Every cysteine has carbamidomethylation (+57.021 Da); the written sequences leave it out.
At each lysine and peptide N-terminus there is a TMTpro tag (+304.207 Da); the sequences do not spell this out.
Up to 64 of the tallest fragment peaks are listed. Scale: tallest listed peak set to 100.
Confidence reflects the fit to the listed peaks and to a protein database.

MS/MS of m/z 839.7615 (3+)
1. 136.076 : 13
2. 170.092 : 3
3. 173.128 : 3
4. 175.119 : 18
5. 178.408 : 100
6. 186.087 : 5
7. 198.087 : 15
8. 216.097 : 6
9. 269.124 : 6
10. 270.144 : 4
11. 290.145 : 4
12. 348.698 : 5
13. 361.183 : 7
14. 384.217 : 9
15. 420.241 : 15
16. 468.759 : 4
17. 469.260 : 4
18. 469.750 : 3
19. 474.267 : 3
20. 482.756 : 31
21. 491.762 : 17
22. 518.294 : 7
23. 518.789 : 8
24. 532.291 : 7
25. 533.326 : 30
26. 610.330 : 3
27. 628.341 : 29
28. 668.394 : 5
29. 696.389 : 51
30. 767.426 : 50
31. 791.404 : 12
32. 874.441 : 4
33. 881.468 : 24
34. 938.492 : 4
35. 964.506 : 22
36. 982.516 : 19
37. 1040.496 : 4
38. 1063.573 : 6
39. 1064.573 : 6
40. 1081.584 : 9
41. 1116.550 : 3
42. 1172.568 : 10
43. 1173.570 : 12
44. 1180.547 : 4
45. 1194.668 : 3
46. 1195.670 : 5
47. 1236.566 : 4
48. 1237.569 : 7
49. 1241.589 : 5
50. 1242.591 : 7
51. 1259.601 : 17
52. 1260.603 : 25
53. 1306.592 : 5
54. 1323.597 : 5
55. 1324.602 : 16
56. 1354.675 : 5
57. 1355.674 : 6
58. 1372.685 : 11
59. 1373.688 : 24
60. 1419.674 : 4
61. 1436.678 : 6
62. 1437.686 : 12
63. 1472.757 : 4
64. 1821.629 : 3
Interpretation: DLYANTVLSGGT[Dehydrated]TM[Oxidation]YPGIADR
Assignment confidence: toss-up, 40%
Not ruled out: DLYANTVLSGGTT[Dehydrated]M[Oxidation]YPGIADR - toss-up, 40%; DLYANTVLS[Dehydrated]GGTTM[Oxidation]YPGIADR - long shot, 5%
The doubt is over which residue is modified.
Precursor neutral mass: 2516.263 Da
Peak assignments, taking the likeliest candidate: imm. Y at 136.076; y1 at 175.119; internal-AN at 186.087; internal-GGT[Dehydrated] at 198.087; internal-NT at 216.097; y2 at 290.145; y3 at 361.183; b1 at 420.241; y4 at 474.267; b2 at 533.326; y6-H2O at 610.330; y6 at 628.341; a3 at 668.394; b3 at 696.389; b4 at 767.426; y7 at 791.404; y8-CH4SO at 874.441; b5 at 881.468; b6-H2O at 964.506; b6 at 982.516; b7-H2O at 1063.573; b7-H2O M+1 at 1064.573; b7 at 1081.584; y12-CH4SO at 1172.568; y12-CH4SO M+1 at 1173.570; b8 at 1194.668; b8 M+1 at 1195.670; y12 at 1236.566; y13-CH4SO at 1259.601; y13-CH4SO M+1 at 1260.603; y13 at 1323.597; y14-CH4SO at 1372.685; y14 at 1436.678

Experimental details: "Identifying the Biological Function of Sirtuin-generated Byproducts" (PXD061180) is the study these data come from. The sample was sourced from Homo sapiens. The sample: strain: HCT116; material: cell lysate; extract: soluble fraction after 48-58 °C heat gradient; multiplexed treatments: water control, O-acetyl-ADP-ribose, ADP-ribose, nicotinamide, NAD, AMP (1 mM each). The peptides come from proteins digested with trypsin. Instrument used: Orbitrap Fusion Lumos. Fragmentation used: HCD.